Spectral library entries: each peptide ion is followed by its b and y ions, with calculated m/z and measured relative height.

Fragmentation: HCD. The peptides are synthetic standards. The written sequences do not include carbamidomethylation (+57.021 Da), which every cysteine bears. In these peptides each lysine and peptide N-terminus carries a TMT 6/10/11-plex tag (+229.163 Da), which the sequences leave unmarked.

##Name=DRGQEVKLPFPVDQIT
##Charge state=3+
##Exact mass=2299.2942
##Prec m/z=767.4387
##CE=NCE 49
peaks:
120.066(18) y1
233.150(5) y2
251.153(5) b2^2
343.693(9) b4^2
345.197(44) b1
408.214(32) b5^2
457.748(8) b6^2
501.298(16) b2
558.320(28) b3
636.377(100) b7^2
692.919(33) b8^2
741.446(13) b9^2
814.980(6) b10^2
815.421(37) b5
914.489(32) b6

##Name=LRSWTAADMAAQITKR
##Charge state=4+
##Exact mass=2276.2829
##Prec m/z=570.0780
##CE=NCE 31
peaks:
175.119(20) y1
250.181(13) b2^2
293.697(9) b3^2
373.758(2) y4^2
386.737(2) b4^2
437.261(9) b5^2
472.779(7) b6^2
473.306(9) y6^2
508.298(7) b7^2
508.824(18) y7^2
565.811(100) b8^2
574.345(44) y8^2
631.332(16) b9^2
631.858(29) y9^2
666.850(24) b10^2
667.377(36) y10^2
701.731(9) b15^3
702.369(18) b11^2
702.895(29) y11^2
753.419(9) y12^2
766.398(11) b12^2
846.459(2) y13^2

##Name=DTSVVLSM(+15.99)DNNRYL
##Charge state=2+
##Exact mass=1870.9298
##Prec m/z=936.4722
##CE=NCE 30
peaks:
295.165(5) y2
345.197(64) b1
446.245(22) b2
451.266(5) y3
533.277(38) b3
565.309(7) y4
632.345(63) b4
679.352(100) y5
731.414(87) b5
789.393(30) b12^2
794.379(12) y6
844.498(61) b6
870.925(19) b13^2
931.530(21) b7
941.415(3) y7
1028.447(13) y8
1141.531(13) y9
1193.592(16) b9
1240.599(10) y10
1307.635(4) b10
1339.667(5) y11
1426.699(3) y12
1527.747(8) y13

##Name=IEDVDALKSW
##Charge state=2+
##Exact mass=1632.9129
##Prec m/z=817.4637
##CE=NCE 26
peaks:
343.254(29) b1
472.297(18) b2
587.324(81) b3
649.387(20) y3
671.903(91) b8^2
686.392(19) b4
715.419(69) b9^2
762.471(13) y4
801.419(100) b5
833.508(92) y5
872.456(18) b6
948.535(22) y6
985.540(21) b7
1047.604(71) y7
1162.631(20) y8
1291.673(37) y9

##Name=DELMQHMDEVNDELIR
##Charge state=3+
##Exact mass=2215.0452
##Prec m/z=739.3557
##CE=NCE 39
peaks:
175.119(59) y1
288.203(8) y2
345.197(11) b1
401.287(14) y3
474.240(38) b2
492.245(20) b6^2
530.330(41) y4
587.324(79) b3
615.278(31) b8^2
645.357(8) y5
679.800(14) b9^2
685.822(10) y11^2
718.364(80) b4
759.400(28) y6
846.423(100) b5
858.468(23) y7
987.511(25) y8
1102.537(51) y9
1233.578(46) y10
1370.637(10) y11

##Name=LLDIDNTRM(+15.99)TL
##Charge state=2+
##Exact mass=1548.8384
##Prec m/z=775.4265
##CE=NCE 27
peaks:
343.254(33) b1
456.338(17) b2
571.365(100) b3
585.838(33) b8^2
709.879(17) b10^2
751.377(67) y6
799.476(83) b5
979.488(33) y8

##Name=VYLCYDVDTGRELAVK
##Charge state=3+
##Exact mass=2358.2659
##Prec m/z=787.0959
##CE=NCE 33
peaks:
329.239(23) b1
330.236(2) y4^2
376.276(24) y1
475.344(10) y2
492.302(17) b2
501.319(3) y7^2
546.381(13) y3
551.843(100) y8^2
605.386(10) b3
609.356(3) y9^2
658.890(51) y10^2
716.404(3) y11^2
765.417(10) b4
788.508(9) y5
797.936(3) y12^2
877.951(6) y13^2
907.453(1) b13^2
928.480(4) b5
934.493(8) y14^2
942.972(3) b14^2
992.506(5) b15^2
1016.025(24) y15^2
1043.507(29) b6
1142.575(4) b7
1257.602(22) b8
1358.650(1) b9

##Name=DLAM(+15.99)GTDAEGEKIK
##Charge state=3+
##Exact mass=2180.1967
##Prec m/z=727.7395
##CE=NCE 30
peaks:
345.197(55) b1
376.276(40) y1
423.812(36) y3^2
458.281(27) b2
488.334(7) y4^2
489.360(15) y2
516.845(63) y5^2
529.318(28) b3
581.366(9) y6^2
616.884(100) y7^2
674.398(16) y8^2
676.354(6) b4
724.922(4) y9^2
733.375(1) b5
753.432(16) y10^2
826.950(3) y11^2
846.618(3) y3
846.929(3) b12^2
862.469(4) y12^2
903.471(3) b13^2
919.011(3) y13^2
949.450(7) b7
1032.682(3) y5
1149.530(2) b9
1161.724(1) y6

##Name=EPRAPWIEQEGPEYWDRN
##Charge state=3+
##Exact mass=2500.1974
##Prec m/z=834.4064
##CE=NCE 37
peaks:
133.061(7) y1
289.162(96) y2
306.687(52) b3^2
342.206(7) b4^2
359.213(100) b1
390.732(6) b5^2
404.189(12) y3
456.266(3) b2
483.772(36) b6^2
490.217(6) y7^2
540.314(27) b7^2
590.268(19) y4
604.835(73) b8^2
612.367(8) b3
668.864(52) b9^2
683.404(7) b4
733.385(65) b10^2
753.331(39) y5
761.896(54) b11^2
810.423(6) b12^2
874.944(56) b13^2
882.374(7) y6
956.476(11) b14^2
966.536(10) b6
979.427(23) y7
1036.448(48) y8
1072.003(30) y17^2
1107.029(20) b16^2
1165.491(16) y9
1208.662(10) b8
1293.549(9) y10
1422.592(7) y11
1465.764(2) b10
1522.785(2) b11
1535.676(3) y12

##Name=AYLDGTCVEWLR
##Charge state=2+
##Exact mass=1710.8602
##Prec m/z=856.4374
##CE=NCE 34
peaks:
175.119(68) y1
288.203(8) y2
301.207(82) b1
464.271(54) b2
474.282(46) y3
577.355(27) b3
603.325(8) y4
692.382(100) b4
702.393(6) y5
749.403(6) b5
850.451(13) b6
963.472(4) y7
1010.481(13) b7
1020.493(76) y8
1109.550(7) b8
1135.520(16) y9
1238.592(26) b9
1248.604(11) y10
1411.667(11) y11
1424.672(4) b10
1537.756(4) b11

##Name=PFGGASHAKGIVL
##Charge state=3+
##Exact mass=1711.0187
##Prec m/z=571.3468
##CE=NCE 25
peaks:
231.170(27) y2
442.235(100) b7^2
477.753(73) b8^2
483.819(36) y7^2
656.382(18) b9^2
659.371(18) b5
746.403(45) b6
758.534(45) y5
829.571(45) y6